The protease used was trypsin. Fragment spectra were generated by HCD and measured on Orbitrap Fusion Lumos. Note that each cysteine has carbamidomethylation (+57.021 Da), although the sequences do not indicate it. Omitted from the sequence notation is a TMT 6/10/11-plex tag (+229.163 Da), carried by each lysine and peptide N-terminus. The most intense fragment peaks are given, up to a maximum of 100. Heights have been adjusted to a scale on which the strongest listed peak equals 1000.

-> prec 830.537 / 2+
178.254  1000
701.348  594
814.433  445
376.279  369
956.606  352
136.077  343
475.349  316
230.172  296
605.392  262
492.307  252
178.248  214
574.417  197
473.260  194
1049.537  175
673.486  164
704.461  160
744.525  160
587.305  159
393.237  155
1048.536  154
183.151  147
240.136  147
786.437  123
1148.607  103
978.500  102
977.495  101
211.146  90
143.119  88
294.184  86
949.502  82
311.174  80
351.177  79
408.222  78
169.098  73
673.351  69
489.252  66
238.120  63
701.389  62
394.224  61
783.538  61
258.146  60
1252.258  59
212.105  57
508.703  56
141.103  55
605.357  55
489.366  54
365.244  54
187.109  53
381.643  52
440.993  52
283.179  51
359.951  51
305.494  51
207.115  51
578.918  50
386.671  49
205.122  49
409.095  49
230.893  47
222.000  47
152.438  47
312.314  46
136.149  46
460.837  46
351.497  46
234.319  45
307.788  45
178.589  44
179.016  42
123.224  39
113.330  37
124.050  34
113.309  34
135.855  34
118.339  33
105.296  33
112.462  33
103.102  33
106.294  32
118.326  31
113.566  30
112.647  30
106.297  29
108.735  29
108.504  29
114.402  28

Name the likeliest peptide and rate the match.
YVLVPGIAELK (0.95)

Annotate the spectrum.
imm Y at 136.077; cleaved tag at 230.172; a1+ at 365.244; y1+ at 376.279; b1+ at 393.237; y2+ at 489.366; b2+ at 492.307; b3+ at 605.392; b4+ at 704.461; y7+ at 956.606
Probably co-isolated: GADNNLYAVGTPLTSSVANPAAASVAVVVK (4+), giving b3+ at 473.260; y2+ at 475.349; y3+ at 574.417; b4+ at 587.305; y4+ at 673.486; b5+ at 701.348; y5+ at 744.525; b6+ at 814.433; b7+ at 977.495; b8+ at 1048.536